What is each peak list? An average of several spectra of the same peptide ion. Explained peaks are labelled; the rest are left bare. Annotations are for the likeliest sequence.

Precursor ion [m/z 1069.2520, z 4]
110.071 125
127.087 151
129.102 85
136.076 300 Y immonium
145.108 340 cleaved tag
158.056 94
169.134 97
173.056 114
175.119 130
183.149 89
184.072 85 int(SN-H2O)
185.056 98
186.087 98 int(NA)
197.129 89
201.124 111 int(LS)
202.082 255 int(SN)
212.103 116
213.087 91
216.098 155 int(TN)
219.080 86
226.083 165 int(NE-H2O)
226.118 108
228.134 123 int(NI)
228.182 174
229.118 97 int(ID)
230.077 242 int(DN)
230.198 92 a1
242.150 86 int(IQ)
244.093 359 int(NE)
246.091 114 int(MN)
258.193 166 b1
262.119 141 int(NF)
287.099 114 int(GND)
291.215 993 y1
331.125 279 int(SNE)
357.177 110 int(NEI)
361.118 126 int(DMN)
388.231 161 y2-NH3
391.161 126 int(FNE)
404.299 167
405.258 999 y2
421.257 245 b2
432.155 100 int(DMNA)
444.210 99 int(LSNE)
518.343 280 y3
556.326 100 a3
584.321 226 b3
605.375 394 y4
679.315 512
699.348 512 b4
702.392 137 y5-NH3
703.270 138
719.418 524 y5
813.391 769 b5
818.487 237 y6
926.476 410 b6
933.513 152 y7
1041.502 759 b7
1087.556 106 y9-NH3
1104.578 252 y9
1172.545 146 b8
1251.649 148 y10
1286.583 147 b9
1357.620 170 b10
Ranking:
  (itraq4)-IYYDNIDMNALSNEIQTNDNFFNEFGNDVNSINK(itraq4) (prob. 0.99)
Molecular formula: C181[13C]6H277N47[15N]2O64S; Monoisotopic mass: 4272.9790 Da; Matched intensity: 83%; Bonds covered: 19 of 33

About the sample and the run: Sample: Plasmodium falciparum. Fragmented using HCD.